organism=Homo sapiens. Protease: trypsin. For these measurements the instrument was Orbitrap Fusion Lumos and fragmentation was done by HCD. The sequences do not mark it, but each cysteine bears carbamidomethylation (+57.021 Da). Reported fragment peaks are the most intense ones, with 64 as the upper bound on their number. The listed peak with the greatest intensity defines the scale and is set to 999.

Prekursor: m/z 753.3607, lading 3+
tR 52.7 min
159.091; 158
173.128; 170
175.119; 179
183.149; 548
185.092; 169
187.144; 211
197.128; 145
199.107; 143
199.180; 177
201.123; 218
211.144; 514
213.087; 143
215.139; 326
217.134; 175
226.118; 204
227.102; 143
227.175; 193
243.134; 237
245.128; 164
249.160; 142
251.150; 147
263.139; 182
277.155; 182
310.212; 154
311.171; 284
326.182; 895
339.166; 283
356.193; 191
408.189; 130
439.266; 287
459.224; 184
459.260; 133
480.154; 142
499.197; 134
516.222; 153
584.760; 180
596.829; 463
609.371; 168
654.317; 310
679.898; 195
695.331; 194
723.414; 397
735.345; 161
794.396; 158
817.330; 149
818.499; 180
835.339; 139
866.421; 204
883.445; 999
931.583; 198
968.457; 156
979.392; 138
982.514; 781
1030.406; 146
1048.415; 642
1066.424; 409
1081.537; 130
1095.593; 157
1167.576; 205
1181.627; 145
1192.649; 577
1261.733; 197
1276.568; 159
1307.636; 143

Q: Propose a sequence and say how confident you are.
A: QAGVCFGDSGSPLVCNGLIHGI
Assignment confidence: firm, 99%

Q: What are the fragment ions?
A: 183.149 [int(PL-CO)]; 185.092 [int(SP)]; 199.180 [int(LI-CO)]; 211.144 [int(PL)]; 227.175 [int(LI)]; 251.150 [int(IH)]; 310.212 [int(PLV)]; 326.182 [y3]; 339.166 [b4-NH3]; 356.193 [b4]; 439.266 [y4]; 480.154 [int(CFGD)]; 499.197 [b5-NH3]; 516.222 [b5]; 596.829 [y11++]; 609.371 [y6]; 723.414 [y7]; 817.330 [b8-H2O]; 835.339 [b8]; 866.421 [y8-NH3]; 883.445 [y8]; 979.392 [b10]; 982.514 [y9]; 1048.415 [b11-H2O]; 1066.424 [b11]; 1095.593 [y10]; 1192.649 [y11]; 1276.568 [b13]

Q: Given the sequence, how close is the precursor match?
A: Theoretical m/z 753.3613; mass error -0.8 ppm.

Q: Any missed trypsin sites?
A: Count: 0.

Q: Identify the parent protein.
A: Neutrophil elastase (ELANE, P08246), residues 194 to 215.